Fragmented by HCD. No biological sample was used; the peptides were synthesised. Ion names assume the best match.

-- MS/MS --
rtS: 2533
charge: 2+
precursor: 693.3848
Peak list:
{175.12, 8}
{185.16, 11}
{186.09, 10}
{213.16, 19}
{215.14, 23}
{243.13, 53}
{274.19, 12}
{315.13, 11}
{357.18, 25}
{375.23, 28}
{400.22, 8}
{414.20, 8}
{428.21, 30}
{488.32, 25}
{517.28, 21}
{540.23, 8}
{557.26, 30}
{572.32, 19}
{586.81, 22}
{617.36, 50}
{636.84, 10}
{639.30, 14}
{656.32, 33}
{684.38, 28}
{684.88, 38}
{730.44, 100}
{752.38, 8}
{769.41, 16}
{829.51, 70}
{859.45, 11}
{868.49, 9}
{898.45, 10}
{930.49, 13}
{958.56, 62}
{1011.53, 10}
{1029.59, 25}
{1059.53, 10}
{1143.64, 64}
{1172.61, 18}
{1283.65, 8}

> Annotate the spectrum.
y6 730.44; y7 829.51; y10 1143.64; y8 958.56; b2 243.13; y5 617.36; prec-NH3 2+ 684.88; b6 656.32; b5 557.26; b4 428.21; y3 375.23; prec-H2O 2+ 684.38; y4 488.32; b3 357.18; y9 1029.59; a2 215.14; y10 2+ 572.32; int. VL 213.16; b7 769.41; b6-NH3 639.30; y2 274.19; int. VL-CO 185.16; int. ENA 315.13; y11 2+ 636.84; b9 1011.53; b8 898.45; int. NA 186.09; a4 400.22; b5-NH3 540.23; b7-NH3 752.38; int. NAEV 414.20; y1 175.12

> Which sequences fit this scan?
LENAEVLELTVR
How sure: 99%

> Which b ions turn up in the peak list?
b2, b3, b4, b5, b6, b7, b8 and b9.